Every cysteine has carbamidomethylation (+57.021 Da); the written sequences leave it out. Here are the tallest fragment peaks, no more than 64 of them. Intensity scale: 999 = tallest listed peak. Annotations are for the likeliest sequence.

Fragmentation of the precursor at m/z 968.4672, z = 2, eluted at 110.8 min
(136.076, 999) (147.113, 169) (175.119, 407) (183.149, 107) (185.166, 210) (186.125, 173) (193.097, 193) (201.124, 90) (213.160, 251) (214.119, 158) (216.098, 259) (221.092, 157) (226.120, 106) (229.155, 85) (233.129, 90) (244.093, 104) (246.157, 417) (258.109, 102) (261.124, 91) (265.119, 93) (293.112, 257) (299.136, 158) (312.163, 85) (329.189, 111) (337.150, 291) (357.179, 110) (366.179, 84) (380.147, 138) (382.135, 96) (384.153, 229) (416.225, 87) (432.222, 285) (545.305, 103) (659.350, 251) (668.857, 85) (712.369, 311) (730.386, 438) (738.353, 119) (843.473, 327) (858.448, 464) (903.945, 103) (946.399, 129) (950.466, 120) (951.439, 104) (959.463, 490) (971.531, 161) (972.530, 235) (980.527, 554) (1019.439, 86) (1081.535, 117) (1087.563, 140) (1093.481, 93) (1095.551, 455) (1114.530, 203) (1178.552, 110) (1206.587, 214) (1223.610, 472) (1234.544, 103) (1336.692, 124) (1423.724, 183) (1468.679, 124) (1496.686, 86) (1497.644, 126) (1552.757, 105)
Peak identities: {"175.12": "y1", "246.16": "y2", "432.22": "y4", "545.31": "y5", "659.35": "y6", "730.39": "y7", "843.47": "y8", "980.53": "y9", "1095.55": "y10", "1223.61": "y11", "1336.69": "y12", "668.86": "y12++", "1423.72": "y13", "712.37": "y13++", "1552.76": "y14", "221.09": "b2", "384.15": "b3", "1206.59": "y11-NH3", "193.10": "a2", "959.46": "p-H2O++", "201.12": "internal SL", "216.10": "internal QD-CO", "244.09": "internal QD", "258.11": "internal GEA", "265.12": "internal YE-CO", "293.11": "internal YE", "357.18": "internal LQD", "366.18": "internal DHL", "380.15": "internal YES", "136.08": "immonium Y"}
Likeliest peptide: GYYESLQDHLANIGEAR
Match confidence: 0.99
Other candidates: none close
Modified residues: none; Formula: C84H126N24O29; Precursor mass error: +3.9 ppm; Protein match: Hepatocyte growth factor-regulated tyrosine kinase substrate (hgrs-1, Q17796); Position in protein: 461-477; Species: Caenorhabditis elegans

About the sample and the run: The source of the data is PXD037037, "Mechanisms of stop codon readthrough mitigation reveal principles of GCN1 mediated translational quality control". The study covers Caenorhabditis elegans and Homo sapiens. Protein cleavage by trypsin. The measurements used Q Exactive HF as the mass spectrometer and HCD for fragmentation.